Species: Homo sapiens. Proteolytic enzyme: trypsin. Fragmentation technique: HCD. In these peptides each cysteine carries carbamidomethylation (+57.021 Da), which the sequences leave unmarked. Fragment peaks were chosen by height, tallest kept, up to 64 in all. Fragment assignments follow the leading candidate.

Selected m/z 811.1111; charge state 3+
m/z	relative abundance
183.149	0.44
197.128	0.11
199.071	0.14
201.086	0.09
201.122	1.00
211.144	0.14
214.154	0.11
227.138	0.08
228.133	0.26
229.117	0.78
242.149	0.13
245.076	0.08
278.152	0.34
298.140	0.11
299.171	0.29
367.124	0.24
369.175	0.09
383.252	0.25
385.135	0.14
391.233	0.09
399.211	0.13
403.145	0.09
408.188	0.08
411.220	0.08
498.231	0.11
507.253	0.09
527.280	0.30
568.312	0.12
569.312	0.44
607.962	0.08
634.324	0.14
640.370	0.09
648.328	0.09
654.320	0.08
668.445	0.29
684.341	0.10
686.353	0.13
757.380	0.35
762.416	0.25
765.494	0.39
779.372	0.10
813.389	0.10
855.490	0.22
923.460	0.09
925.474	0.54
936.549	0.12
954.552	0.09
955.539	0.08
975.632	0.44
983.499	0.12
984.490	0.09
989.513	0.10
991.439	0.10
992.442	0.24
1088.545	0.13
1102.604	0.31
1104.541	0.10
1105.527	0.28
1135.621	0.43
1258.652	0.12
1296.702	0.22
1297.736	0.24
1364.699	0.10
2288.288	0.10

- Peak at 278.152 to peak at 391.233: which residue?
  The distance between the peaks is 113.081, which fits the residue mass of leucine or isoleucine (L/I), 113.084.

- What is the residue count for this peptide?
  21 residues in total.

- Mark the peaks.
  y_2 at 278.152; y_3 at 391.233; y_5 at 634.324; y_6 at 762.416; y_7 at 925.474; y_9 at 1135.621; y_9++ at 568.312; y_11 at 1364.699; b_2 at 229.117; b_5 at 527.280; b_6 at 640.370; b_8 at 855.490; b_9 at 954.552; b_12 at 1296.702; b_9-H2O at 936.549; a_2 at 201.122; internal LNA at 299.171

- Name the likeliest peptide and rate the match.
  DLLNALKSVINDPIYKENIMK (near certain)

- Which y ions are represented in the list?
  y2, y3, y5, y6, y7, y9 and y11.

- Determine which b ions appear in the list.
  b2, b5, b6, b8, b9 and b12.

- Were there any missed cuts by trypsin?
  Yes; the enzyme missed 2, after K7 and K16.

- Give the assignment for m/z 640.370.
  The peak at m/z 640.370 belongs to b_6, i.e. the first 6 residues (DLLNAL), charge 1+.